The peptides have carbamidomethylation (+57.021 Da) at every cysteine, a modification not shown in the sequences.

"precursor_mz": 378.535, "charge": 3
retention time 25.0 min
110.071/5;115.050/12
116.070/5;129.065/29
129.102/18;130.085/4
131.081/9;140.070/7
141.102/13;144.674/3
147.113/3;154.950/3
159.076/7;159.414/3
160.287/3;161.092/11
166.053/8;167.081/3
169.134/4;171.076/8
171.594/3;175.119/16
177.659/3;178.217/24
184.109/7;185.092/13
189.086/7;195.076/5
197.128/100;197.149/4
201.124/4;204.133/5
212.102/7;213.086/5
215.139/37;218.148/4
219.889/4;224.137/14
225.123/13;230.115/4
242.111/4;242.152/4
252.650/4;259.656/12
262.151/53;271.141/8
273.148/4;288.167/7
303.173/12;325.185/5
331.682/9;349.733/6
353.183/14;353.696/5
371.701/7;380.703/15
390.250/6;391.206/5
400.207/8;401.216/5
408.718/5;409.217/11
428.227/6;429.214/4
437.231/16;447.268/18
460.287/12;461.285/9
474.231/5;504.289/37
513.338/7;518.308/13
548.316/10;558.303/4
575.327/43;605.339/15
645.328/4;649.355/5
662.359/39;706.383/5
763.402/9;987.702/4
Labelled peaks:
y1 +R	175.119
y2 +S	262.151
y3 +K(+114.04)	504.289
y3^2	252.650
y4 +A	575.327
y4^2	288.167
y5 +S	662.359
y5^2	331.682
y6 +T	763.402
y4-NH3	558.303
y5-NH3	645.328
y7-H2O^2	437.231
b2-H2O	225.123
b3-H2O	353.183
a2	215.139
SAK(+114.04) internal	401.216
Peptide matches:
- EIQTSAK(+114.04)SR, probability 0.99
Modifications: a diglycine remnant of ubiquitin on K7; Molecular formula: C45H80N16O18; Calculated monoisotopic mass: 1132.5836 Da; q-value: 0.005; From protein: Cytoskeleton-associated protein 4 (CKAP4, Q07065)

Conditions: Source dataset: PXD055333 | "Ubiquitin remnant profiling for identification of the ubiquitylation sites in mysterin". Sample species: Homo sapiens. Experimental condition: strain: HEK293T; material: cells; genotype: mysterin RING finger mutant (H4014N) overexpression; extract: K-ε-GG ubiquitin remnant peptide enrichment. The enzyme used for digestion was trypsin. MS2 spectra: HCD, acquired on Orbitrap Fusion Lumos.